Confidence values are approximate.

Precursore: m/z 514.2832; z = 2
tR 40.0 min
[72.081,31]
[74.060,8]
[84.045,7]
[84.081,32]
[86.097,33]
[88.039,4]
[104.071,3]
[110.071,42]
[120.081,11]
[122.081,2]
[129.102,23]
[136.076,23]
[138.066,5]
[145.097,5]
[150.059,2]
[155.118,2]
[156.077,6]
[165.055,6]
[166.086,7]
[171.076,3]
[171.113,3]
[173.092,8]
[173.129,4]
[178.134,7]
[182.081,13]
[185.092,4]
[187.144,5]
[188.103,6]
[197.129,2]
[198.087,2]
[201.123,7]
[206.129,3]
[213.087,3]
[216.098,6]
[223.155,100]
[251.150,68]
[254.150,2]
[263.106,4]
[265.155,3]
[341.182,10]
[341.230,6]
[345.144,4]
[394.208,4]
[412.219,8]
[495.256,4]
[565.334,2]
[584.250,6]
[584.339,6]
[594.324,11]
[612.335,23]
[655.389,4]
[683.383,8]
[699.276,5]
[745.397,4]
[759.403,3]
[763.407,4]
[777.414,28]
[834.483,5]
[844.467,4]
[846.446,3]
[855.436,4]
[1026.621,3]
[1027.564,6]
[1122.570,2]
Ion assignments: {"166.09": "y1", "265.16": "y2", "565.33": "y5", "777.41": "y7", "251.15": "b2", "763.41": "b7", "759.40": "y7-H2O", "745.40": "b7-H2O", "844.47": "b8-H2O", "223.16": "a2", "145.10": "internal AT-CO", "173.09": "internal AT", "173.13": "internal TV-CO", "185.09": "internal PD-CO", "201.12": "internal TV", "213.09": "internal PD", "341.18": "internal PDK", "412.22": "internal PDKA", "612.34": "internal PDKATV", "72.08": "imm. V", "74.06": "imm. T", "84.08": "imm. K-NH3", "86.10": "imm. L/I", "88.04": "imm. D", "110.07": "imm. H", "120.08": "imm. F"}
Suggested sequence: HIPDKATVF 99%
Modified residues: none; Molecular formula: C48H74N12O13; Monoisotopic mass: 1026.5498 Da; Mass error: +2.0 ppm; Matched intensity: 68%; Cleavages seen: 4 of 8

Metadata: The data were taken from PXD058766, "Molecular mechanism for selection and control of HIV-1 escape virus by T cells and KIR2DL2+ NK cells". Species in the dataset: Homo sapiens and Human immunodeficiency virus 1. Enzyme: none (no digestion step). Acquisition was done on Q Exactive HF.